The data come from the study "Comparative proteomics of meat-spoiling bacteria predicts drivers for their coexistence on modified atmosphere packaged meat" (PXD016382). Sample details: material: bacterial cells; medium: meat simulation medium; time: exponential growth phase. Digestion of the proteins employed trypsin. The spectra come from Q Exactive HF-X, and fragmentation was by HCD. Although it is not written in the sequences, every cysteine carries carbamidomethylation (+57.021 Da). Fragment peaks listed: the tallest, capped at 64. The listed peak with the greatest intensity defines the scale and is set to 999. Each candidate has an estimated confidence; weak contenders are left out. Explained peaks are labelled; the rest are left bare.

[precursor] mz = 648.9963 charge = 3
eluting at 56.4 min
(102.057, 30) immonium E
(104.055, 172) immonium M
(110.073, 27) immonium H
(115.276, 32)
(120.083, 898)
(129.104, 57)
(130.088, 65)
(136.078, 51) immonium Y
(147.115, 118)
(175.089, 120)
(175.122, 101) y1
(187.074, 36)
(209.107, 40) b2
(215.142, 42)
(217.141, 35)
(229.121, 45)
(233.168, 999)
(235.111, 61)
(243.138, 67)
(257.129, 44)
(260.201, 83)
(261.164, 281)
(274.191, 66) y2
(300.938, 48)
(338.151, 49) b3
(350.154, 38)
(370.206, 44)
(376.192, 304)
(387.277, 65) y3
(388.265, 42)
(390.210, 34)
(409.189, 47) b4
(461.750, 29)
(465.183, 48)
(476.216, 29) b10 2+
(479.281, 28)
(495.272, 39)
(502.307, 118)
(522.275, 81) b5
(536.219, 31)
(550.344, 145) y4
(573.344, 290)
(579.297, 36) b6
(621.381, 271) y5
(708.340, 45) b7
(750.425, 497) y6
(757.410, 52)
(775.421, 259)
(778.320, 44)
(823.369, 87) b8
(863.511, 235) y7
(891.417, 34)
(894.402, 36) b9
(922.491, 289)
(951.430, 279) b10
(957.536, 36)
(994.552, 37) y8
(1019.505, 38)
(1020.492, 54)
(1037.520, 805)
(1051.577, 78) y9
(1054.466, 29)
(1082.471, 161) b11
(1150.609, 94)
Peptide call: AHEALGEDAGMIEAYLVR (prob. 0.99)
Mods: none | Chemical formula: C84H133N23O28S | Calculated mass: 1943.9411 Da | Error: +13.3 ppm | Explained intensity: 31% | Bonds covered: 16 of 17 | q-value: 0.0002 | Taxon: Brochothrix thermosphacta | Measured neutral mass: 1943.967 Da